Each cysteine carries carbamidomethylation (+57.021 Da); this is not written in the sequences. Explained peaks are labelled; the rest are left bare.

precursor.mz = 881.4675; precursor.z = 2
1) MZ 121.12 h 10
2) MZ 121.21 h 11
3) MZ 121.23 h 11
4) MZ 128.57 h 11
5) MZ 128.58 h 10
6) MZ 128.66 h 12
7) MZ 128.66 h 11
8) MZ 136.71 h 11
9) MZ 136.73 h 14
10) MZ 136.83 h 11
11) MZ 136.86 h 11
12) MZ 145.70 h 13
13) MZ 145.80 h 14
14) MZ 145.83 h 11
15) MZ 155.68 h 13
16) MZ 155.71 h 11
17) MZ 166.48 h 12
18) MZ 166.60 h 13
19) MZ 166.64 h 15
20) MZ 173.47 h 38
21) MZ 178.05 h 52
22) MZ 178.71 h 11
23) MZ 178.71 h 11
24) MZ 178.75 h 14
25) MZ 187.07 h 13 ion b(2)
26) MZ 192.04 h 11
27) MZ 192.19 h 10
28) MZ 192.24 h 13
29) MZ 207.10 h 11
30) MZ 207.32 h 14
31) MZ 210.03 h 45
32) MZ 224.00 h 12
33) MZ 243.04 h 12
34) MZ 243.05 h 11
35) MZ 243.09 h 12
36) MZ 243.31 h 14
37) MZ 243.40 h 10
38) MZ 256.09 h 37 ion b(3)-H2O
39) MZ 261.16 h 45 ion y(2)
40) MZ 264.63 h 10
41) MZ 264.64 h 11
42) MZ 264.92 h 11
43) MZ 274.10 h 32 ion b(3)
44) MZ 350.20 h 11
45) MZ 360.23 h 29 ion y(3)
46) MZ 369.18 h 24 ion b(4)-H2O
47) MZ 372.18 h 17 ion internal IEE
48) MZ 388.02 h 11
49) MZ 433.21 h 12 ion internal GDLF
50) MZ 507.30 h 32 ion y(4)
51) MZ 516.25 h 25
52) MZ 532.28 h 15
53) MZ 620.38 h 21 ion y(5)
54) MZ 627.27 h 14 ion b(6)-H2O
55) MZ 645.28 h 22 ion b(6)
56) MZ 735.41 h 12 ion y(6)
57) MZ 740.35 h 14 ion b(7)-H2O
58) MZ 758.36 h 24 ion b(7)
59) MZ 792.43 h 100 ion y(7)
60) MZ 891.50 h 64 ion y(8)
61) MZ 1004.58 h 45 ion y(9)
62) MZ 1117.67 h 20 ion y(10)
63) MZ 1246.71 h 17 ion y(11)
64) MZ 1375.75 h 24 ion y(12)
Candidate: DASIEELLVGDLFVNK (99%)
Chemical formula: C79H128N18O27; Error: +0.5 ppm; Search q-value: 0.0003; Precursor neutral mass: 1760.920 Da

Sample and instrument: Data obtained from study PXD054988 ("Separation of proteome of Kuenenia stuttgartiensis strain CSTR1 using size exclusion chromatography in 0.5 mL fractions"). Origin (species): Candidatus Kuenenia stuttgartensis. Sample conditions: run type: fraction series; strain: CSTR1; material: cell extract; extract: size exclusion fraction F3 (0.5 mL); fraction: F3. Proteins were digested with trypsin. Fragment spectra were generated by HCD and measured on Orbitrap Fusion.